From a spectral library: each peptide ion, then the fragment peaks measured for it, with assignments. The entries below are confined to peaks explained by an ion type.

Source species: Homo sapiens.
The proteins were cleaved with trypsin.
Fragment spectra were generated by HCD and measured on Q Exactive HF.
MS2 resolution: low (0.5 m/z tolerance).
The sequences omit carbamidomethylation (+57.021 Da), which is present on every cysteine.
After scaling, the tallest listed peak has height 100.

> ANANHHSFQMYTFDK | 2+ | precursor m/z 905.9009
> m/z:129.2, h:62, annotation:y1-H2O
> m/z:136.1, h:46, annotation:Imm-Y
> m/z:147.2, h:67, annotation:y1
> m/z:186.2, h:56, annotation:b2
> m/z:257.2, h:37, annotation:b3
> m/z:262.3, h:100, annotation:y2
> m/z:409.4, h:36, annotation:y3
> m/z:490.2, h:27, annotation:b5-H2O
> m/z:508.2, h:38, annotation:b5
> m/z:510.2, h:42, annotation:y4
> m/z:569.8, h:27, annotation:b10++
> m/z:645.3, h:36, annotation:b6
> m/z:673.4, h:29, annotation:y5
> m/z:732.3, h:28, annotation:b7
> m/z:804.4, h:30, annotation:y6
> m/z:851.5, h:28, annotation:a8
> m/z:862.5, h:31, annotation:b8-NH3
> m/z:879.5, h:25, annotation:b8
> m/z:1007.5, h:35, annotation:b9
> m/z:1166.6, h:24, annotation:y9
ID confidence: very high, 99%

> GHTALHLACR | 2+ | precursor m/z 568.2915
> m/z:167.1, h:38, annotation:a2
> m/z:175.2, h:14, annotation:y1
> m/z:195.1, h:100, annotation:b2
> m/z:278.1, h:20, annotation:b3-H2O
> m/z:296.1, h:32, annotation:b3
> m/z:328.7, h:16, annotation:y5++
> m/z:349.1, h:15, annotation:b4-H2O
> m/z:367.1, h:12, annotation:b4
> m/z:406.2, h:18, annotation:y3
> m/z:462.3, h:12, annotation:b5-H2O
> m/z:471.3, h:8, annotation:y8++
> m/z:519.3, h:31, annotation:y4
> m/z:530.9, h:11, annotation:y9-H2O++
> m/z:539.6, h:8, annotation:y9++
> m/z:559.4, h:21, annotation:p-H2O++
> m/z:656.3, h:66, annotation:y5
> m/z:657.3, h:12, annotation:y5 isotope
> m/z:769.4, h:40, annotation:y6
> m/z:840.4, h:71, annotation:y7
> m/z:841.4, h:18, annotation:y7 isotope
> m/z:923.5, h:16, annotation:y8-H2O
> m/z:924.5, h:9, annotation:y8-H2O isotope
> m/z:941.5, h:89, annotation:y8
> m/z:942.5, h:20, annotation:y8 isotope
ID confidence: very high, 99%